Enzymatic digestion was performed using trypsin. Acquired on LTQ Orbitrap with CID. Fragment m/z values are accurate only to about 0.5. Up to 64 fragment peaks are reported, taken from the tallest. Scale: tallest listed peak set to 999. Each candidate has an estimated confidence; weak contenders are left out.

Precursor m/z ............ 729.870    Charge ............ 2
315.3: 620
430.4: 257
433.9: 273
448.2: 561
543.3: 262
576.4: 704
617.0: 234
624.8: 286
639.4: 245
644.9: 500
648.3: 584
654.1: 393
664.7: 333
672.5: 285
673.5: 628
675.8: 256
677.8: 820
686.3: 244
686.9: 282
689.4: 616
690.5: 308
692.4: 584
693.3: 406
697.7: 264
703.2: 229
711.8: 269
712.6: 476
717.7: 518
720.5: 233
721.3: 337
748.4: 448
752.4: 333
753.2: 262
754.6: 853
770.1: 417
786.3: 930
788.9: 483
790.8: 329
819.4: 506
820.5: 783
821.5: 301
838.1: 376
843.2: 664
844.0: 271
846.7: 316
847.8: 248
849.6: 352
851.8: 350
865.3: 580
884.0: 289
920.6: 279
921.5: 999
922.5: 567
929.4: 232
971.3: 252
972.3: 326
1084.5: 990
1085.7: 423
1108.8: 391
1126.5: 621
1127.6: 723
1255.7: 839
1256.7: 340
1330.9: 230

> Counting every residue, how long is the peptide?
It has 13 residues.

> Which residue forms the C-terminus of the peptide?
Lysine, K.

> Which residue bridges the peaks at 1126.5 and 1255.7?
Observed difference: 129.2. Matching residue: glutamate (E). Residue mass: 129.0.

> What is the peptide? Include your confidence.
LGGFYTMLKDEGK [99%]

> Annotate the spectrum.
448.2  y4
576.4  y5
639.4  b6
644.9  y11^2+
673.5  y12^2+
689.4  y6
690.5  y6 isotope
721.3  precursor-H2O^2+
752.4  b7-H2O
820.5  y7
821.5  y7 isotope
921.5  y8
922.5  y8 isotope
1084.5  y9
1126.5  b10
1255.7  b11
1256.7  b11 isotope